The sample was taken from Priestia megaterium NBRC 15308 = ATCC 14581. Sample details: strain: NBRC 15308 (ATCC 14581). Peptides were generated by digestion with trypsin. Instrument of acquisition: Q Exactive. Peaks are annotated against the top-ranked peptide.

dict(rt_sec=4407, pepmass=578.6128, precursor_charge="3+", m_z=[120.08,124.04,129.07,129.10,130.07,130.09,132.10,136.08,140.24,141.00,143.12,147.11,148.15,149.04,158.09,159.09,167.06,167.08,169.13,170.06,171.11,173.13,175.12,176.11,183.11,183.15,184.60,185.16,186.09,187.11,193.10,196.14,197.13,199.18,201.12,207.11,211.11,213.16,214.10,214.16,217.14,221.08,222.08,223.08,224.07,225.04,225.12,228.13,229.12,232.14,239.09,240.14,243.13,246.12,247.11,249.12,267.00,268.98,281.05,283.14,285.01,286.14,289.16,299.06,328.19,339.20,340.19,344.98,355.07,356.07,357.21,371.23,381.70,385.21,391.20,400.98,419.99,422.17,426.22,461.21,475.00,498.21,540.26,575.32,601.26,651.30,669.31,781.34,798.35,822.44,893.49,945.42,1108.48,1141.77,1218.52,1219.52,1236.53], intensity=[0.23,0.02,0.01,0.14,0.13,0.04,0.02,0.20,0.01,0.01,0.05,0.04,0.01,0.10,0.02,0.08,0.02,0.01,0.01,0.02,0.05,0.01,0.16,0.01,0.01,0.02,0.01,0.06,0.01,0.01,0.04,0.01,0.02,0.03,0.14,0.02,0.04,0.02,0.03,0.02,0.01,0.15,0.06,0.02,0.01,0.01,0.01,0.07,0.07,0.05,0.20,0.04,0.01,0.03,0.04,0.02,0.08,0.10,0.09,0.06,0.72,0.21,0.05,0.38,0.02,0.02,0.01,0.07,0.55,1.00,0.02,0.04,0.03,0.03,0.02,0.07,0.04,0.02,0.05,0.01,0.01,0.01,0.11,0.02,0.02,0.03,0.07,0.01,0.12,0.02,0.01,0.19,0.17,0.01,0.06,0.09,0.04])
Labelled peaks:
y1 +R: 175.12
y2 +N: 289.16
y3 +H: 426.22
y4 +N: 540.26
y5 +E: 669.31
y6 +E: 798.35
y7 +F: 945.42
y8 +Y: 1108.48
y9 +Q: 1236.53
b2 +IG: 171.11
b3 +D: 286.14
y1-NH3: 158.09
y5-H2O: 651.30
y9-H2O: 1218.52
y9-NH3: 1219.52
a2: 143.12
internal DLV: 328.19
internal GDLV: 385.21
internal VQY: 391.20
imm. F: 120.08
imm. Y: 136.08
Top candidate: IGDLVQYFEENHNR [firm, 99%]
Formula: C76H112N22O25 | Error: -0.2 ppm | Share of listed intensity explained: 26% | Bonds covered: 11 of 13 | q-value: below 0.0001 | Protein match: HTH-type transcriptional regulator MntR (mntR, A0A0B6APN4) | Protein's organism: Priestia megaterium